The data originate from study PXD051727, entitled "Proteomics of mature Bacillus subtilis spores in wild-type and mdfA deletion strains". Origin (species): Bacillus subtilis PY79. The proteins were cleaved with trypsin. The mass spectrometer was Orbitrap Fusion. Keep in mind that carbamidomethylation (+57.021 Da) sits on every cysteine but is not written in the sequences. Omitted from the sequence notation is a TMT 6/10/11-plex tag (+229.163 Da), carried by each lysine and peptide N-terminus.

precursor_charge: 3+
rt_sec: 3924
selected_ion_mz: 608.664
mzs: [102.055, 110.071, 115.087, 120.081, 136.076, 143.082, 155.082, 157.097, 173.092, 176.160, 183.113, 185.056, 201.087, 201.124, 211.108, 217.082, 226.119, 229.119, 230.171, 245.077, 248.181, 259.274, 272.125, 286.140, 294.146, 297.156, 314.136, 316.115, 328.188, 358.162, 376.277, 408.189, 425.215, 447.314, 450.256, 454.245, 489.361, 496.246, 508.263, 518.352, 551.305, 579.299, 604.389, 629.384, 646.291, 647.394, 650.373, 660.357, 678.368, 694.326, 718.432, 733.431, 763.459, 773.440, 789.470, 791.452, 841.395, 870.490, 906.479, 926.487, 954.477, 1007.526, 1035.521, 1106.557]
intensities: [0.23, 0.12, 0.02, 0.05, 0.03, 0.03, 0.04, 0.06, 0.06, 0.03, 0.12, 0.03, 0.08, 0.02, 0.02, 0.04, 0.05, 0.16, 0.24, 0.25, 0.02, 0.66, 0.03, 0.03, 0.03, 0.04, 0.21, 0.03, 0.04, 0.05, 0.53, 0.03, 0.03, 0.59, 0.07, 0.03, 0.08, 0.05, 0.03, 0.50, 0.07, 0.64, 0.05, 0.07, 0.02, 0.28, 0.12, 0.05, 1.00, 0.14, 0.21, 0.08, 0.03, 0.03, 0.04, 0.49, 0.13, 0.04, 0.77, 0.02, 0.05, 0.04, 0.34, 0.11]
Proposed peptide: GYEVLDEAAEAAK (0.99)
PTMs: only the fixed ones | Molecular formula: C75[13C]8H132N16[15N]2O27 | Bonds covered: 11 of 12 | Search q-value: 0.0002 | Neutral mass: 1822.970 Da
Explained peaks: y1 +K = 376.277; y2 +A = 447.314; y3 +A = 518.352; y4 +E = 647.394; y5 +A = 718.432; y6 +A = 789.470; b2 +GY = 450.256; b3 +E = 579.299; b4 +V = 678.368; b5 +L = 791.452; b6 +D = 906.479; b7 +E = 1035.521; b8 +A = 1106.557; y4-H2O = 629.384; y8-H2O^2 = 508.263; b4-H2O = 660.357; b5-H2O = 773.440; a3 = 551.305; a4 = 650.373; a5 = 763.459; a7 = 1007.526; internal AA-CO = 115.087; internal AA = 143.082; internal EA-CO = 173.092; internal EA = 201.087; internal EV-CO = 201.124; internal EV-H2O = 211.108; internal DE-CO = 217.082; internal EV = 229.119; internal DE = 245.077; internal EAA = 272.125; internal DEA = 316.115; internal VLD = 328.188; internal LDE = 358.162; E immonium = 102.055; Y immonium = 136.076; intact tag = 230.171